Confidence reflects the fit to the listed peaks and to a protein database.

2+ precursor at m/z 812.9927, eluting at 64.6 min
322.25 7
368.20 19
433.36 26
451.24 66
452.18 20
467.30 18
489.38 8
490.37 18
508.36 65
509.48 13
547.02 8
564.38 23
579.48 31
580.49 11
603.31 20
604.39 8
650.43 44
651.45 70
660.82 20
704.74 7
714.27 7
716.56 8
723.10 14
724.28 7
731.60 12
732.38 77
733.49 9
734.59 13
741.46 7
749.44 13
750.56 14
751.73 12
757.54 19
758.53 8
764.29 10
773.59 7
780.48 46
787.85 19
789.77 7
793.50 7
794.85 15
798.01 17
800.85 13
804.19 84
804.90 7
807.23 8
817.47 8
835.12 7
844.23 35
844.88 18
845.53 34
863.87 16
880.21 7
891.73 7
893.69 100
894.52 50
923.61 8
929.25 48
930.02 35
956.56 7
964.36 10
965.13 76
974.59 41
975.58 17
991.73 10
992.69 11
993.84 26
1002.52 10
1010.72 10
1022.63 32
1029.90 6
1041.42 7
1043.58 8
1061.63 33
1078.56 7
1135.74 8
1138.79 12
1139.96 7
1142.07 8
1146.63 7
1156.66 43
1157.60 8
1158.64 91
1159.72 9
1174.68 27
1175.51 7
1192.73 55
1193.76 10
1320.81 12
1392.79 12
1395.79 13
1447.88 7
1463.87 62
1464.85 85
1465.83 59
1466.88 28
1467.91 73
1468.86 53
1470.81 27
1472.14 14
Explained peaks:
ion	m/z
b1 or y1-H2O	433.36
y1	451.24
y1 isotope	452.18
b2	490.37
y2	564.38
b3	603.31
b3 isotope	604.39
y3	651.45
b4	732.38
b4 isotope	733.49
y4	780.48
prec-H2O++	804.19
b5	845.53
y5	893.69
y5 isotope	894.52
b6-H2O	956.56
b6	974.59
b6 isotope	975.58
y6	1022.63
b7-H2O	1043.58
b7	1061.63
y7	1135.74
a8	1146.63
b8-H2O	1156.66
b8	1174.68
b8 isotope	1175.51
y8	1192.73
y8 isotope	1193.76
Likeliest peptide: [TMTpro]-QGLEIESLK[TMTpro]
Reliability: near certain, 99%
PTMs: a TMTpro tag on the N-terminus and a TMTpro tag on K9
Molecular formula: C60[13C]14H127N13[15N]4O22
Precursor mass error: +1.0 ppm
Intensity explained: 40%
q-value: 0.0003
From protein: Golgin subfamily B member 1 (GOLGB1, Q14789)
Position in protein: 1349-1357
Taxon: Homo sapiens
Precursor neutral mass: 1623.971 Da
Order not shown by the fragments: none

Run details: The sample was obtained from Homo sapiens. Experimental condition: strain: neuroblastoma cell line expressing inducible ALK-BirA*; material: cells; extract: streptavidin pull-down of biotinylated proteins. The proteins had been digested by trypsin. Mass spectrometer: Orbitrap Fusion Lumos. Fragmentation method: CID. Fragment m/z values are accurate only to about 0.5.